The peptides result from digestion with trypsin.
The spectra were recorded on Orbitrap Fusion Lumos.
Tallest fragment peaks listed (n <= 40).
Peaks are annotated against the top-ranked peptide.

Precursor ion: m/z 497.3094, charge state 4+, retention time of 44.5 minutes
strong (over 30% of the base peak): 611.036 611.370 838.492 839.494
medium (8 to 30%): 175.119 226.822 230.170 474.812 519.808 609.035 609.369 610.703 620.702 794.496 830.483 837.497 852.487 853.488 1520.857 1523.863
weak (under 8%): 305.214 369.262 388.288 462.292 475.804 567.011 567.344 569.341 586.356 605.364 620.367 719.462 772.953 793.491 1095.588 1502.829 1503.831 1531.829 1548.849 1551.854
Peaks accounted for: 175.119 -> y1 +R, 474.812 -> y5^2+, 369.262 -> b1^2+ +[TMTpro]-K[TMTpro], 462.292 -> b3^2+ +GE, 519.808 -> b4^2+ +D, 569.341 -> b5^2+ +V, 567.011 -> b7^3+ +EK[TMTpro], 305.214 -> cleaved tag, 567.344 -> b7^3+ iso1
Assignment: [TMTpro]-K[TMTpro]GEDVEK[TMTpro]LR
How sure: 90%
Modified residues: a TMTpro tag on the N-terminus, a TMTpro tag on K1 and a TMTpro tag on K7; Calculated monoisotopic mass: 1985.2091 Da; Mass error: -0.3 ppm; Matched intensity: 15%; Backbone bonds with an ion: 6 of 8; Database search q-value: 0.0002; Precursor neutral mass: 1985.208 Da; Stretches of unproven order: G2-E3, E6-K7